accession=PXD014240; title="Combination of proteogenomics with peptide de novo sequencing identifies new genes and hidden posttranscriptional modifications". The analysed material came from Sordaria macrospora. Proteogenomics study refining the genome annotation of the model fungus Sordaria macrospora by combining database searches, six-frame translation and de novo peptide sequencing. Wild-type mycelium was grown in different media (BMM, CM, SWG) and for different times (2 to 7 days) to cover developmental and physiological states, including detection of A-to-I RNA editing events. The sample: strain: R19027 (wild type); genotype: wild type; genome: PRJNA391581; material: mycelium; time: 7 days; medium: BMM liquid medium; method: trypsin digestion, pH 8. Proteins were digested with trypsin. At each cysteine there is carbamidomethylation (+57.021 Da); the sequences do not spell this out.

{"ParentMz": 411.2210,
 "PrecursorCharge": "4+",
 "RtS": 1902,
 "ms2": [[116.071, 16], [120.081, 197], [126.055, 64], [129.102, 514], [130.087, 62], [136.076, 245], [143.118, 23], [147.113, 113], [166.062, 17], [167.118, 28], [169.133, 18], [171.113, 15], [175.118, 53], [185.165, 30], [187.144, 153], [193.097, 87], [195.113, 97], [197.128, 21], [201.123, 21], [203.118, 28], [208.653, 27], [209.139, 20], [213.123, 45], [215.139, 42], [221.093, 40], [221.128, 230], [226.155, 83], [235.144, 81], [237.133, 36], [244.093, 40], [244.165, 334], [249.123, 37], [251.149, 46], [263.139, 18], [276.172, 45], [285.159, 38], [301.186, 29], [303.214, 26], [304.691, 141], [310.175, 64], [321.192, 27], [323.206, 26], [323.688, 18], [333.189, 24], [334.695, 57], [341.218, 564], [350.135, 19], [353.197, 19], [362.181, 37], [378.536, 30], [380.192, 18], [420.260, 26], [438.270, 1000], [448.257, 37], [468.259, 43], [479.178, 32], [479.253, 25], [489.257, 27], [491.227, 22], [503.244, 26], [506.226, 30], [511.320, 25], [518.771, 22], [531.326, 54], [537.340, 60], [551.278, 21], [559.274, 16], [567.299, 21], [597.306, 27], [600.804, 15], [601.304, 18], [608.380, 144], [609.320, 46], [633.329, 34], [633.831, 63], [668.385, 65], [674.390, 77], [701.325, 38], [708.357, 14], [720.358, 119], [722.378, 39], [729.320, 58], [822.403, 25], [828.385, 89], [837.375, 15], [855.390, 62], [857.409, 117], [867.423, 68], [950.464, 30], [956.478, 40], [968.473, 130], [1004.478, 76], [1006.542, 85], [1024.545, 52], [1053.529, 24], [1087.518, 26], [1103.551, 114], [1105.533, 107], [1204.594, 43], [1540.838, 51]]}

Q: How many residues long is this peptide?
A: Its length is 14 residues.

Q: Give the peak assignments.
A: 147.113 -> y1+ | 244.165 -> y2+ | 341.218 -> y3+ | 171.113 -> y3++ | 438.270 -> y4+ | 537.340 -> y5+ | 633.329 -> y11++ | 249.123 -> b2+ | 597.306 -> b5+ | 855.390 -> b7+ | 968.473 -> b8+ | 1105.533 -> b9+ | 1204.594 -> b10+ | 129.102 -> y1-H2O+ | 130.087 -> y1-NH3+ | 226.155 -> y2-H2O+ | 323.206 -> y3-H2O+ | 420.260 -> y4-H2O+ | 837.375 -> b7-H2O+ | 950.464 -> b8-H2O+ | 1087.518 -> b9-H2O+ | 221.128 -> a2+ | 167.118 -> int(PP-CO) | 169.133 -> int(VP-CO) | 193.097 -> int(GY-CO) | 195.113 -> int(PP) | 197.128 -> int(VP) | 209.139 -> int(HV-CO) | 221.093 -> int(GY) | 237.133 -> int(HV) | 251.149 -> int(IH) | 276.172 -> int(FK) | 350.135 -> int(GYE) | 362.181 -> int(EIH-H2O) | 380.192 -> int(EIH) | 479.178 -> int(GYEE) | 120.081 -> imm F | 136.076 -> imm Y

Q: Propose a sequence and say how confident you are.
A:
  TFKGYEEIHVPPPK 99%

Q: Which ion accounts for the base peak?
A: The annotation at m/z 438.270 is y4+, which stands for the last 4 residues (PPPK), charge 1+.